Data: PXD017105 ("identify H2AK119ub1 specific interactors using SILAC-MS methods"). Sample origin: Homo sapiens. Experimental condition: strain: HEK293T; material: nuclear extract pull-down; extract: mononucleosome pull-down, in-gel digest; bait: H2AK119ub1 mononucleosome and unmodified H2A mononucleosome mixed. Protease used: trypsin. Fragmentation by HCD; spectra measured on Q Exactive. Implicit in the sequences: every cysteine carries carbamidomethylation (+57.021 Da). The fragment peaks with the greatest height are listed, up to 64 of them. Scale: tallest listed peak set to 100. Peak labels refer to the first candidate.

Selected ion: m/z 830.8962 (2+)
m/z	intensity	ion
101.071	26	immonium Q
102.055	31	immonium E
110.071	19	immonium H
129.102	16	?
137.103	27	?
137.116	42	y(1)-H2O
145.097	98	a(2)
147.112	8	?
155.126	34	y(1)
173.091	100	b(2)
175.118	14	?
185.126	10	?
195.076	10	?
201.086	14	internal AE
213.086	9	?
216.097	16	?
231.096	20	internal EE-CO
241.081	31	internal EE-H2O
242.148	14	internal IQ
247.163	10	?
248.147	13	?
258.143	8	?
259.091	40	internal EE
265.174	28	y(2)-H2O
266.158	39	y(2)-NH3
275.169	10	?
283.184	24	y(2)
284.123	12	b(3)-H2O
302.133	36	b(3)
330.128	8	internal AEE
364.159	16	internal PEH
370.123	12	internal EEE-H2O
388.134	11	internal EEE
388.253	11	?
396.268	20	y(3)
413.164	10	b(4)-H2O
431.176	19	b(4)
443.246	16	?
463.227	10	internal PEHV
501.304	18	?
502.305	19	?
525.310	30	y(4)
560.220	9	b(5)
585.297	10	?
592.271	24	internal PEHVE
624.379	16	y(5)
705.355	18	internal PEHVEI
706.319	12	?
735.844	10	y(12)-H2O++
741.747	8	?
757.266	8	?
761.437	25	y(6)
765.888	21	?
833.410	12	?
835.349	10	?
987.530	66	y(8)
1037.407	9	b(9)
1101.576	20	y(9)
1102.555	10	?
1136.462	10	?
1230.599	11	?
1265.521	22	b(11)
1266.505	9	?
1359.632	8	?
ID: TAEEENPEHVEIQK[+8.0142]
Estimated probability: 0.99
Modified residues: a heavy SILAC label on K14
Formula: C63[13C]6H109N17[15N]2O28
Error: -3.2 ppm
Matched intensity: 74%
Cleavages seen: 11 of 13
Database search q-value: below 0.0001
Organism: Homo sapiens
Neutral mass: 1659.778 Da
Order taken from the database: T1-A2, P7-E8